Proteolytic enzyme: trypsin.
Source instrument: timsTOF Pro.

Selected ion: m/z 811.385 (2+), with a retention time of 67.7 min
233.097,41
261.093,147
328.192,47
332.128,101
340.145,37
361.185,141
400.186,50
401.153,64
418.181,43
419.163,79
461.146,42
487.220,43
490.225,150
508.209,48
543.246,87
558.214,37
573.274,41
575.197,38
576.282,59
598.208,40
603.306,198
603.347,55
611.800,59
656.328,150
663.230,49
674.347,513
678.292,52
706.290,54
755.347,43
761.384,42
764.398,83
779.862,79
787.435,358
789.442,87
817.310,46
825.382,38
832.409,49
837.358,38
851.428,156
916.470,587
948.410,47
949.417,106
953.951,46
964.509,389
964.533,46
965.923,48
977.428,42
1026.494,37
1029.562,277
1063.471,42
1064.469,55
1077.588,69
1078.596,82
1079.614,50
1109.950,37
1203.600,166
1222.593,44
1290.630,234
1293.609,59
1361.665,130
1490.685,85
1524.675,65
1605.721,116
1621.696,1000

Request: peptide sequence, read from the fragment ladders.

For the precursor at m/z 811.385 in charge state 2+, the neutral mass is 1620.755 Da.

From a start of water plus a proton (19.018), the y ions read from the C-terminal end:
y? 361.185: +342.167 = perhaps R + W (order unknown)
y? 490.225: +129.040 = E
y? 603.306: +113.081 = L/I
y? 674.347: +71.041 = A
y? 787.435: +113.088 = L/I
y? 916.470: +129.035 = E
y? 1029.562: +113.092 = L/I
y? 1203.600: +174.038 = C(+71.04)
y? 1290.630: +87.030 = S
y? 1361.665: +71.035 = A
Intact peptide (MH+) less the final y ion: 260.10 = perhaps E + M, or P + Y (order unknown)

Series: b; read from: N-terminus; start: a proton (1.007):
b2 261.093: +260.086 = perhaps E + M (order unknown)
b3 332.128: +71.035 = A
b4 419.163: +87.035 = S
b6 706.290: +287.127 = perhaps C(+71.04) + L/I, or M + R, or T + W (order unknown)
b8 948.410: +242.120 = perhaps E + L/I, or K + N, or N + Q (order unknown)

Result: [260.086 Da]ASC(pam)LELALE[342.167 Da], incomplete where a mass is shown. L stands for leucine or isoleucine, which have the same mass.

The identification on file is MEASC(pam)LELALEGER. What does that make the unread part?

260.086 Da is ME, whose residues add up to 260.083.
342.167 Da is GER, whose residues add up to 342.165.
Calculated mass 1620.749 Da; observed 1620.755 Da.

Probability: 99%
Fragment matches: 233.097 is a2; 261.093 is b2; 332.128 is b3; 361.185 is y3; 401.153 is b4-H2O; 419.163 is b4; 490.225 is y4; 575.197 is b5-H2O; 603.306 is y5; 656.328 is y6-H2O; 674.347 is y6; 678.292 is a6; 706.290 is b6; 787.435 is y7; 817.310 is b7-H2O; 916.470 is y8; 948.410 is b8; 1029.562 is y9; 1203.600 is y10; 1290.630 is y11; 1361.665 is y12